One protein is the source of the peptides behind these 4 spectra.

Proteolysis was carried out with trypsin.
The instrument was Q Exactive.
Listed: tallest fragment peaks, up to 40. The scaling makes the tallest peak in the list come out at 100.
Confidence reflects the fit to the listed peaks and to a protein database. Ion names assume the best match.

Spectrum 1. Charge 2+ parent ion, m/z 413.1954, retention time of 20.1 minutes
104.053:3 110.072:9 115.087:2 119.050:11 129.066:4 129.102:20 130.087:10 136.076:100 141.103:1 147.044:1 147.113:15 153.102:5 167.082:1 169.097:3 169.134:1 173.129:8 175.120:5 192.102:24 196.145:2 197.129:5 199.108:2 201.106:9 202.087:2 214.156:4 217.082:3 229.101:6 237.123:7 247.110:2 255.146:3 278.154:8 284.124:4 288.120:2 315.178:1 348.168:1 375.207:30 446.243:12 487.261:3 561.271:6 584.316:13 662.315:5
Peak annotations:
ion	m/z
y1	147.11
y2	278.15
y3	375.21
y4	446.24
y5	561.27
y6	662.32
y1-H2O	129.10
y1-NH3	130.09
b2-H2O	247.11
a2	237.12
AP-CO internal	141.10
AP internal	169.10
PM-CO internal	201.11
TD internal	217.08
PM internal	229.10
DAP internal	284.12
TDA internal	288.12
imm(M)	104.05
imm(Y)	136.08
Possible identities:
1. YTDAPMK [0.99]

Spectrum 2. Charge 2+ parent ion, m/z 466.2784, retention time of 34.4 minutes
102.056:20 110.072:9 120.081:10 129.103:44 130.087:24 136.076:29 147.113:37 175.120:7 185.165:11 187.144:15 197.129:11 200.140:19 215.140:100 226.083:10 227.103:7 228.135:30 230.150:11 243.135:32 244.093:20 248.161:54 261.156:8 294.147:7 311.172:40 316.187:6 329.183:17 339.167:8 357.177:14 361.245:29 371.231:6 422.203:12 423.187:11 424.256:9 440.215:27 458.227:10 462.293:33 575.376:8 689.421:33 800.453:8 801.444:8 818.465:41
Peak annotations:
ion	m/z
y1	147.11
y2	248.16
y3	361.25
y4	462.29
y5	575.38
y6	689.42
y7	818.47
b2	243.14
b3	357.18
y1-H2O	129.10
y1-NH3	130.09
y2-H2O	230.15
y7-H2O	800.45
y7-NH3	801.44
b3-H2O	339.17
a2	215.14
a3	329.18
NL-CO internal	200.14
EN-H2O internal	226.08
NL internal	228.14
EN internal	244.09
TLT internal	316.19
ENLT internal	458.23
imm(E)	102.06
Possible identities:
1. IENLTLTK [0.99]

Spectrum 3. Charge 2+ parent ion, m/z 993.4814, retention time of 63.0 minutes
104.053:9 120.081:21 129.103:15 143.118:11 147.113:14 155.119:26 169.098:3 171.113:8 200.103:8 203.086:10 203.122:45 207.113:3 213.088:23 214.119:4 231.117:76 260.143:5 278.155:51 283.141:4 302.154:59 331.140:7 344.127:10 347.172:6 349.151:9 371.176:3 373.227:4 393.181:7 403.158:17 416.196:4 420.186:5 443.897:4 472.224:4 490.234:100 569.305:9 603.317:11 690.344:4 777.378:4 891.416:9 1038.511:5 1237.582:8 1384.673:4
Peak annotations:
ion	m/z
y1	147.11
y2	278.16
y3	393.18
y4	490.23
y5	603.32
y6	690.34
y7	777.38
y8	891.42
y9	1038.51
y11	1237.58
y12	1384.67
b2	231.12
b3	302.15
y1-H2O	129.10
y2-H2O	260.14
y4-H2O	472.22
a2	203.12
AV-CO internal	143.12
AV internal	171.11
AQ internal	200.10
MA internal	203.09
PD internal	213.09
VN internal	214.12
NSF-H2O internal	331.14
PDM internal	344.13
FAQ internal	347.17
NSF internal	349.15
MAVN internal	416.20
NSFA internal	420.19
imm(M)	104.05
imm(F)	120.08
Possible identities:
1. VMAVNSFAQFNSSLPDMK [0.99]

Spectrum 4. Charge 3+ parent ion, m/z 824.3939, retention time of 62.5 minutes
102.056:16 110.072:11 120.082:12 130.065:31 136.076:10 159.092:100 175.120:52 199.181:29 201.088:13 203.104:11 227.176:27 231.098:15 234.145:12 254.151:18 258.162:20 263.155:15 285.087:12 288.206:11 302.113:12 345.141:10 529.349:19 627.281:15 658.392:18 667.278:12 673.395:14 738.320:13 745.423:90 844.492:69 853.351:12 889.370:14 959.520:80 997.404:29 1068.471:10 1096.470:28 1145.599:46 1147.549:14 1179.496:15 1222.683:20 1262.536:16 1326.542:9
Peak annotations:
ion	m/z
y1	175.12
y2	288.21
y4	529.35
y5	658.39
y6	745.42
y7	844.49
y8	959.52
y9	1145.60
b6	738.32
b7	853.35
b9	997.40
b10	1096.47
a2	258.16
a10	1068.47
LL-CO internal	199.18
TE-CO internal	203.10
LL internal	227.18
TE internal	231.10
WD internal	302.11
SEQ internal	345.14
imm(E)	102.06
imm(H)	110.07
imm(W)	159.09
Possible identities:
1. WVEDHADSGVTEWDVSEQLLR [0.99]

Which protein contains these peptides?
Xaa-Pro aminopeptidase (HMPREF9195_01675, A0AA87NM14, Treponema medium).

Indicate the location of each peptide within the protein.
VMAVNSFAQFNSSLPDMK (116-133), WVEDHADSGVTEWDVSEQLLR (322-342), YTDAPMK (482-488), IENLTLTK (509-516).

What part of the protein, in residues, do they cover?
54 of the 585 residues, or 9%.